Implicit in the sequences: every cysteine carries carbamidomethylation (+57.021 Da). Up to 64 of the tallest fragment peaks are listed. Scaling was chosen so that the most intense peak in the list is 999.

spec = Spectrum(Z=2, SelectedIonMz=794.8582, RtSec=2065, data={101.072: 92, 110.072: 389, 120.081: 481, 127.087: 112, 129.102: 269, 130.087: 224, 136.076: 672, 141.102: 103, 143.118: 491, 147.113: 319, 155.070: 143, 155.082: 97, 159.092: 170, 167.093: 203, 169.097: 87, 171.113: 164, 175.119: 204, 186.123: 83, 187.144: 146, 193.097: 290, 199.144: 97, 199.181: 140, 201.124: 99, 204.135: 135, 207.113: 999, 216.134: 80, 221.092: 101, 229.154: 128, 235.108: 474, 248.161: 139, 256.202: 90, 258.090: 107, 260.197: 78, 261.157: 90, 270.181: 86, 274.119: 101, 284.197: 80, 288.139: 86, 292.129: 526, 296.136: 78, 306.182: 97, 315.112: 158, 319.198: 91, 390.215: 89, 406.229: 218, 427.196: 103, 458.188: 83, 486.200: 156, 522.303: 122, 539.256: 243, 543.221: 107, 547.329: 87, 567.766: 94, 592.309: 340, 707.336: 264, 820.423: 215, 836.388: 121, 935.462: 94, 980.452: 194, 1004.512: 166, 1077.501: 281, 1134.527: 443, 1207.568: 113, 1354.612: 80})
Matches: {"SFGYGPCLDWSATK": "almost certain, 99%"}
Modifications: only the fixed ones
Error: -0.6 ppm
Matched intensity: 63%
Cleavages seen: 12 of 13
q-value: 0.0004
Measured neutral mass: 1587.702 Da
Order taken from the database: S1-F2
Matched peaks: y1 (147.113); y2 (248.161); y3 (319.198); y4 (406.229); y5 (592.309); y6 (707.336); y7 (820.423); y8 (980.452); y9 (1077.501); y9++ (539.256); y10 (1134.527); y10++ (567.766); y12 (1354.612); b2 (235.108); b3 (292.129); y1-H2O (129.102); y1-NH3 (130.087); b3-H2O (274.119); a2 (207.113); int GP-CO (127.087); int GP (155.082); int GY-CO (193.097); int GY (221.092); int PC (258.090); int GPC (315.112); int PCLD (486.200); immonium F (120.081); immonium Y (136.076); immonium W (159.092)

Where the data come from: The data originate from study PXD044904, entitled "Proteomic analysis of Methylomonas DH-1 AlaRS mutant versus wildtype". Material from Methylomonas sp. was analysed. Digest: trypsin. Instrument: Q Exactive Plus, HCD.